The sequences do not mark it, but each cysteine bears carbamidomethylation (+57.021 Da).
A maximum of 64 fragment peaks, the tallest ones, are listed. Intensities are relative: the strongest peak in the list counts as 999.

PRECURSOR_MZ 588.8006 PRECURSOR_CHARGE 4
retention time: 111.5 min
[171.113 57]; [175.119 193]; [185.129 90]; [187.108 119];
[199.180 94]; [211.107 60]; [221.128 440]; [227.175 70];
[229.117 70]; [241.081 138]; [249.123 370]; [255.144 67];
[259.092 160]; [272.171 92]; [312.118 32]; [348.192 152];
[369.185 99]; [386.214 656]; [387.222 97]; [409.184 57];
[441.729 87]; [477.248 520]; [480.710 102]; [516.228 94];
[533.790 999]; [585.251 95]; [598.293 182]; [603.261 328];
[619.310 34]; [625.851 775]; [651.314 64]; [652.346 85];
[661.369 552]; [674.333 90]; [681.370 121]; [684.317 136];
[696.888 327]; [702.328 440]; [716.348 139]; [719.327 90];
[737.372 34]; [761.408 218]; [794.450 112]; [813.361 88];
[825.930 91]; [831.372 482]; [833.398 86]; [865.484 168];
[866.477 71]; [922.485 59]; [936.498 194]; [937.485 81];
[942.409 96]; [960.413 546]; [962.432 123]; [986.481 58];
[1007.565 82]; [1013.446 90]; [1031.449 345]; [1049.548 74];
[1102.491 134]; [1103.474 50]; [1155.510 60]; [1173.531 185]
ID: [+42.0106]-KSESEVEEAAAIIAQRPDNPR
Est. probability: 0.70
Not ruled out: something unlisted, probability 0.30
Observed mass: 2351.173 Da
What each peak is: 175.119 [y1] | 272.171 [y2] | 386.214 [y3] | 598.293 [y5] | 441.729 [y7++] | 477.248 [y8++] | 533.790 [y9++] | 625.851 [y11++] | 661.369 [y12++] | 696.888 [y13++] | 761.408 [y14++] | 825.930 [y15++] | 171.113 [b1] | 603.261 [b5] | 702.328 [b6] | 831.372 [b7] | 960.413 [b8] | 480.710 [b8++] | 1031.449 [b9] | 516.228 [b9++] | 1102.491 [b10] | 1173.531 [b11] | 255.144 [y2-NH3] | 369.185 [y3-NH3] | 737.372 [y6-NH3] | 1049.548 [y9-NH3] | 585.251 [b5-H2O] | 684.317 [b6-H2O] | 813.361 [b7-H2O] | 942.409 [b8-H2O] | 1013.446 [b9-H2O] | 1155.510 [b11-H2O] | 674.333 [a6] | 185.129 [internal AI] | 199.180 [internal II-CO] | 211.107 [internal EV-H2O] | 227.175 [internal II] | 229.117 [internal EV] | 241.081 [internal EE-H2O] | 259.092 [internal EE]

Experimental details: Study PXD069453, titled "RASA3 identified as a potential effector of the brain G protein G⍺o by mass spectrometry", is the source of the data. The sample was taken from Mus musculus. Proteins were cut into peptides with trypsin. Acquired on Q Exactive Plus with HCD.